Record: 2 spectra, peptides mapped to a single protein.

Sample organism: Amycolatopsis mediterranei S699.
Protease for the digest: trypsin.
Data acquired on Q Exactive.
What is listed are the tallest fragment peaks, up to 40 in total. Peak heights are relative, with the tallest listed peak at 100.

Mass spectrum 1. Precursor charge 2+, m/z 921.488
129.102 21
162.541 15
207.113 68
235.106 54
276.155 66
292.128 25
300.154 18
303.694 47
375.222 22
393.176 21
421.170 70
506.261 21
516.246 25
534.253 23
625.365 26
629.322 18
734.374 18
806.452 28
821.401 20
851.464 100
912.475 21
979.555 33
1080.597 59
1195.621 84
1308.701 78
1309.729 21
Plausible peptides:
  SFGELLDTKPEHLVEK (99%)
Annotation: 276.16: y2+, 375.22: y3+, 625.37: y5+, 851.46: y7+, 979.56: y8+, 1080.60: y9+, 1195.62: y10+, 1308.70: y11+, 235.11: b2+, 292.13: b3+, 421.17: b4+, 534.25: b5+, 734.37: b13++, 129.10: y1-H2O+, 516.25: b5-H2O+, 629.32: b6-H2O+, 207.11: a2+, 393.18: a4+, 506.26: a5+, 912.48: p-H2O++, 300.15: int(GEL)

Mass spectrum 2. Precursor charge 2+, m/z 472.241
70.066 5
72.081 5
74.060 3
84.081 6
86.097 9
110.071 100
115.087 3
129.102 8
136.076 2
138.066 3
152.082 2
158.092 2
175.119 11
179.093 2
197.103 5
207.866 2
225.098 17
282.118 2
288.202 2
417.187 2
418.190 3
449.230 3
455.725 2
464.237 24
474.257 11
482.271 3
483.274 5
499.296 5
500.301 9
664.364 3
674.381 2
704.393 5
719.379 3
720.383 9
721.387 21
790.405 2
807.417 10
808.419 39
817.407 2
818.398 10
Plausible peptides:
  HSGYPGGLR (99%)
Annotation: 175.12: y1+, 288.20: y2+, 499.30: y5+, 719.38: y7+, 225.10: b2+, 282.12: b3+, 158.09: y1-NH3+, 482.27: y5-NH3+, 197.10: a2+, 70.07: immonium P, 86.10: immonium L/I, 110.07: immonium H, 136.08: immonium Y

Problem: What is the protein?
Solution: Large ribosomal subunit protein uL13 (rplM, A0A9R0NRE3).

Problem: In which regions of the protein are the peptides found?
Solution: HSGYPGGLR (77-85), SFGELLDTKPEHLVEK (88-103).

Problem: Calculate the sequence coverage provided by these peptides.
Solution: 25 of 150 residues (17%).